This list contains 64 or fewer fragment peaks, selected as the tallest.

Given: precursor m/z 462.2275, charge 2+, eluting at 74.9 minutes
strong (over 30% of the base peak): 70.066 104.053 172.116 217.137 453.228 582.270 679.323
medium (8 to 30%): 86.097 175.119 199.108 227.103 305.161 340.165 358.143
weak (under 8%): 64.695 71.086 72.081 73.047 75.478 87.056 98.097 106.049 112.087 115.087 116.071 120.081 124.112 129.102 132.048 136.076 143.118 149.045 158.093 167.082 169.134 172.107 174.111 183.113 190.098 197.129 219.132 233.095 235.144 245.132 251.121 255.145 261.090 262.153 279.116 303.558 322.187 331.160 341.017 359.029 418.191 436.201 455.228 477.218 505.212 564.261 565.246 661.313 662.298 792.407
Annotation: 175.119 [y1]; 322.187 [y2]; 453.228 [y3]; 582.270 [y4]; 679.323 [y5]; 340.165 [y5(2+)]; 792.407 [y6]; 245.132 [b2]; 158.093 [y1-NH3]; 305.161 [y2-NH3]; 436.201 [y3-NH3]; 564.261 [y4-H2O]; 565.246 [y4-NH3]; 661.313 [y5-H2O]; 662.298 [y5-NH3]; 331.160 [y5-H2O(2+)]; 217.137 [a2]; 199.108 [int(PE-CO)]; 227.103 [int(PE)]; 233.095 [int(EM-CO)]; 251.121 [int(MF-CO)]; 261.090 [int(EM)]; 279.116 [int(MF)]; 358.143 [int(PEM)]; 505.212 [int(PEMF)]; 70.066 [imm. P]; 86.097 [imm. L/I]; 104.053 [imm. M]; 112.087 [imm. R-NH3]; 120.081 [imm. F]
Best candidate: MLPEMFR
Reliability: 0.99
Elemental formula: C41H66N10O10S2 | Theoretical neutral mass: 922.4405 Da | Bond coverage: 6 of 6 | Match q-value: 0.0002 | Precursor neutral mass: 922.440 Da

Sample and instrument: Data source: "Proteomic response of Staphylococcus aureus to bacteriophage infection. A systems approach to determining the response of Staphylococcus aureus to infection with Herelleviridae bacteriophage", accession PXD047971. Taxonomy: Staphylococcus aureus. Sample details: strain: SA191REV (sequence type 239); material: cells; medium: LB. The digestion used trypsin. Data acquired on Q Exactive HF.